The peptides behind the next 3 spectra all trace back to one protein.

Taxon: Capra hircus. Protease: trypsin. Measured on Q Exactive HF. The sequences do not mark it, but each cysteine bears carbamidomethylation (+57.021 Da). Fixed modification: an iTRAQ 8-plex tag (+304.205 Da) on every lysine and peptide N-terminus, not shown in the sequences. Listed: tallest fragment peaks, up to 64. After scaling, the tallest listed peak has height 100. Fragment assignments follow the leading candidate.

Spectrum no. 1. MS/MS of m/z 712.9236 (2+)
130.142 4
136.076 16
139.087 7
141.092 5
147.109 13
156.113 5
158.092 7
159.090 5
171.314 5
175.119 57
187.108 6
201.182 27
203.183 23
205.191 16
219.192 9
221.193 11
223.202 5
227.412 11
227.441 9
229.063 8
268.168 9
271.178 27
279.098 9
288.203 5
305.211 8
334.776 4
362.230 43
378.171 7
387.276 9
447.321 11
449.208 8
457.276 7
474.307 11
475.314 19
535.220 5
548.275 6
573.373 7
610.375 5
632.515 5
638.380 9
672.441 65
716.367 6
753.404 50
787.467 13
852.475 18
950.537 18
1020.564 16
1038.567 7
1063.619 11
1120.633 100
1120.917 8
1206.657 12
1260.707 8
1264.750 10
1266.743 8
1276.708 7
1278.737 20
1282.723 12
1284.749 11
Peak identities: imm. Y 136.076; y1-NH3+ 158.092; y1+ 175.119; int(VS) 187.108; y2-NH3+ 271.178; int(YD) 279.098; y2+ 288.203; cleaved tag 305.211; b1+ 362.230; y3+ 387.276; a2+ 447.321; y4-NH3+ 457.276; y4+ 474.307; b2+ 475.314; y5+ 573.373; a3+ 610.375; b3+ 638.380; y6+ 672.441; b4+ 753.404; y7+ 787.467; b5+ 852.475; y8+ 950.537; b7-H2O+ 1020.564; b7+ 1038.567; y9+ 1063.619
Peptide: GLYDVVSVLR
ID confidence: 0.99

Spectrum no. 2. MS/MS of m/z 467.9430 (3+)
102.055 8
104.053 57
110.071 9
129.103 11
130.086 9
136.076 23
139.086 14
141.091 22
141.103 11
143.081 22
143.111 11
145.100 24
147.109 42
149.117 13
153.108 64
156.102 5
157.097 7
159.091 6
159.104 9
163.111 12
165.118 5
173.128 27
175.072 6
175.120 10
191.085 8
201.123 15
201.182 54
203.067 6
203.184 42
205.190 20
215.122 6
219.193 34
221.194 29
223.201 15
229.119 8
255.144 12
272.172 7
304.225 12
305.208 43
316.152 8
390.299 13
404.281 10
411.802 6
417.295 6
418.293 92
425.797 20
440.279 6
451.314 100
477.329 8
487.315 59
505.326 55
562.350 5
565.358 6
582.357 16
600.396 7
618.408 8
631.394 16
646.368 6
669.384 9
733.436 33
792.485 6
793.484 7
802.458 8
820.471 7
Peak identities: imm. M 104.053; cleaved tag 305.208; a1+ 390.299; b1+ 418.293; y1+ 451.314; a2+ 477.329; b2-H2O+ 487.315; b2+ 505.326; y2+ 582.357; b3-H2O+ 600.396; b3+ 618.408; y3+ 669.384; b4+ 733.436; b5-H2O+ 802.458; b5+ 820.471
Peptide: LSLDSMK
ID confidence: 0.98

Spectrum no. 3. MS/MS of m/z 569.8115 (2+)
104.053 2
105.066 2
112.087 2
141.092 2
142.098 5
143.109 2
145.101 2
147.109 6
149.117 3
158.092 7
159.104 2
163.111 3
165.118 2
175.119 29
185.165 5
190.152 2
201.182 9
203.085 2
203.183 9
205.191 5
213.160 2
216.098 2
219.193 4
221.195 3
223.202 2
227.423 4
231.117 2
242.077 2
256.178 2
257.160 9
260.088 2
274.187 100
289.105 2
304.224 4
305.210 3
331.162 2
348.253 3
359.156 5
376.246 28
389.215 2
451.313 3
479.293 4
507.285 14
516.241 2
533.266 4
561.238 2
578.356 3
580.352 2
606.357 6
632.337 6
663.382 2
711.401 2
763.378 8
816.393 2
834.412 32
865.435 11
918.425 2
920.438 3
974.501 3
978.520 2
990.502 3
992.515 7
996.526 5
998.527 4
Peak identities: imm. M 104.053; imm. R-NH3 112.087; y1-NH3+ 158.092; y1+ 175.119; int(MV) 231.117; int(GSD-H2O) 242.077; y2-H2O+ 256.178; y2-NH3+ 257.160; int(GSD) 260.088; y2+ 274.187; a1+ 348.253; int(VGSD) 359.156; b1+ 376.246; y3+ 389.215; a2+ 479.293; b2+ 507.285; y5-NH3+ 516.241; y5+ 533.266; a3+ 578.356; b3+ 606.357; y6+ 632.337; b4+ 663.382; y7+ 763.378; b6+ 865.435
Peptide: AMVGSDVR
ID confidence: 0.99

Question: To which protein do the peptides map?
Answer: ICOS ligand (ICOSLG, A0A8C2QTW1).

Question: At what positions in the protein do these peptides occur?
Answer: AMVGSDVR (276-283), LSLDSMK (340-346), GLYDVVSVLR (447-456).

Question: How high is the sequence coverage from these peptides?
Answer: Sequence coverage is 4% (25 of 616 residues).